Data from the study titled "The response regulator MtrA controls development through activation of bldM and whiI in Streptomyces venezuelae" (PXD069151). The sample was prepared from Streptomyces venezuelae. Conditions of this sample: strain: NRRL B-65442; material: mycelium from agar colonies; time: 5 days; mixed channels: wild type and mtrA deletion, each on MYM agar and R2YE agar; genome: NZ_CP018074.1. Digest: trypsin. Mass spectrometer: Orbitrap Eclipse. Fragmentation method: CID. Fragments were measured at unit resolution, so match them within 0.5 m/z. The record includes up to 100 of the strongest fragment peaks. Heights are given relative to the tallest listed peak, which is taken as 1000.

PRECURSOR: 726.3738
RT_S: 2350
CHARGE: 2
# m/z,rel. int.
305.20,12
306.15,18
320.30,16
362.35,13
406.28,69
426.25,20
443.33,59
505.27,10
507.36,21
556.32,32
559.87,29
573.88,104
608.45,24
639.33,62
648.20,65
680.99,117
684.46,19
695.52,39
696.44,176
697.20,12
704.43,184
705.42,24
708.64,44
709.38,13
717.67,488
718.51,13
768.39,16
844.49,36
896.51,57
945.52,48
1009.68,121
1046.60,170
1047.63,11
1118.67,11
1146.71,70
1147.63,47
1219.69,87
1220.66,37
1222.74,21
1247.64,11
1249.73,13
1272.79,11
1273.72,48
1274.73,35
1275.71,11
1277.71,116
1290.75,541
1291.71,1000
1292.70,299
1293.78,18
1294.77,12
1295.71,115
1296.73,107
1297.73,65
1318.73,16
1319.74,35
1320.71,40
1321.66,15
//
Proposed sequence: (tmtpro)-TTTC(cam)QLHMR
How sure: near certain, 99%
Formula: C53[13C]7H103N17[15N]2O18S2 | Theoretical neutral mass: 1450.7345 Da | Share of listed intensity explained: 30% | Residues the ladder does not order: C4-Q5
Annotated peaks:
443.33 → y3
556.32 → y4
844.49 → y6
945.52 → y7
1046.60 → y8
406.28 → b1
507.36 → b2
608.45 → b3
896.51 → b5
1009.68 → b6
1146.71 → b7
573.88 → b7++
1277.71 → b8
717.67 → parent-H2O++
1047.63 → y8 isotope
1147.63 → b7 isotope